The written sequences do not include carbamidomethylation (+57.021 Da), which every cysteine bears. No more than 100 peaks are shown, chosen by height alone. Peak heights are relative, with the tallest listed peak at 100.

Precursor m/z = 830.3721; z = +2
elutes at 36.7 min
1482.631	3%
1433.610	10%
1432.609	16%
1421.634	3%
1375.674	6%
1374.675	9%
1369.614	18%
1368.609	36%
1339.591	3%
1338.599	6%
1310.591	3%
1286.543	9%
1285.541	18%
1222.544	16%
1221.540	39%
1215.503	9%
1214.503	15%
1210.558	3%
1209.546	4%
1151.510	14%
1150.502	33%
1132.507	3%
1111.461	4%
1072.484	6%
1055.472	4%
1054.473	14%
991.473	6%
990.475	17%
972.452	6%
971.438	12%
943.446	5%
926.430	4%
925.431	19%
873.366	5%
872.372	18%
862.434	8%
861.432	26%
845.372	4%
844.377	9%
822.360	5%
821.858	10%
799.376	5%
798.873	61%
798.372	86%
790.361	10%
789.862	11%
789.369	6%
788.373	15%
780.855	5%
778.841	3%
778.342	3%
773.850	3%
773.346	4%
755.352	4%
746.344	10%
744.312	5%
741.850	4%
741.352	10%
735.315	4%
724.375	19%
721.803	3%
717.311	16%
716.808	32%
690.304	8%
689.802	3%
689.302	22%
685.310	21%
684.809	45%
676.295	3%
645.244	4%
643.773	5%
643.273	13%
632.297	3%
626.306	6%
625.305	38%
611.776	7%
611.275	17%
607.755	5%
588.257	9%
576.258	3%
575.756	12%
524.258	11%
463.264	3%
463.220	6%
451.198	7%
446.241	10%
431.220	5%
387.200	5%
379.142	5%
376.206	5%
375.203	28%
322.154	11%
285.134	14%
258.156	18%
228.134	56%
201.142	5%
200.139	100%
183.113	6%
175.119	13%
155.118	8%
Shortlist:
#1 NIFACEHVTHEM[+15.9949]R: secure, 99%
PTMs: oxidation on M12
Chemical formula: C69H106N22O22S2
Precursor mass error: +0.2 ppm
Explained intensity: 89%
Bonds covered: 12 of 12
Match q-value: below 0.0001
Precursor neutral mass: 1658.730 Da
Peak annotations:
175.119,y1
322.154,y2
451.198,y3
588.257,y4
689.302,y5
788.373,y6
925.431,y7
463.220,y7^2
1054.473,y8
1214.503,y9
607.755,y9^2
1285.541,y10
643.273,y10^2
1432.609,y11
716.808,y11^2
773.346,y12^2
228.134,b2
375.203,b3
446.241,b4
735.315,b6
872.372,b7
971.438,b8
1072.484,b9
1209.546,b10
1338.599,b11
258.156,y2-CH4SO
387.200,y3-CH4SO
524.258,y4-CH4SO
625.305,y5-CH4SO
724.375,y6-CH4SO
861.432,y7-CH4SO
431.220,y7-CH4SO^2
990.475,y8-CH4SO
1150.502,y9-CH4SO
575.756,y9-CH4SO^2
1221.540,y10-CH4SO
611.275,y10-CH4SO^2
1368.609,y11-CH4SO
684.809,y11-CH4SO^2
741.352,y12-CH4SO^2
1421.634,b12-CH4SO
200.139,a2
844.377,a7
943.446,a8
1310.591,a11
798.372,precursor-CH4SO^2
821.858,precursor-NH3^2
379.142,int(FAC)
201.142,a2+i
376.206,b3+i
576.258,y9-CH4SO^2+i
611.776,y10-CH4SO^2+i
626.306,y5-CH4SO+i
643.773,y10^2+i
685.310,y11-CH4SO^2+i
690.304,y5+i
717.311,y11^2+i
741.850,y12-CH4SO^2+i
773.850,y12^2+i
798.873,precursor-CH4SO^2+i
799.376,precursor-CH4SO^2+2i
822.360,precursor-NH3^2+i
845.372,a7+i
862.434,y7-CH4SO+i
926.430,y7+i
991.473,y8-CH4SO+i
1055.472,y8+i
1151.510,y9-CH4SO+i
1210.558,b10+i
1215.503,y9+i
1222.544,y10-CH4SO+i
1286.543,y10+i
1339.591,b11+i
1369.614,y11-CH4SO+i
1433.610,y11+i

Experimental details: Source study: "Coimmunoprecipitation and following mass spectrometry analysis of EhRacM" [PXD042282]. Species of origin: Entamoeba histolytica HM-1:IMSS. Recorded for this sample: strain: HM-1:IMSS; material: trophozoites; genotype: HA-EhRacM overexpression; treatment: DSP crosslinking; medium: BIS medium; extract: anti-HA co-immunoprecipitation eluate. The proteins had been digested by trypsin. Spectra from Orbitrap Fusion Lumos.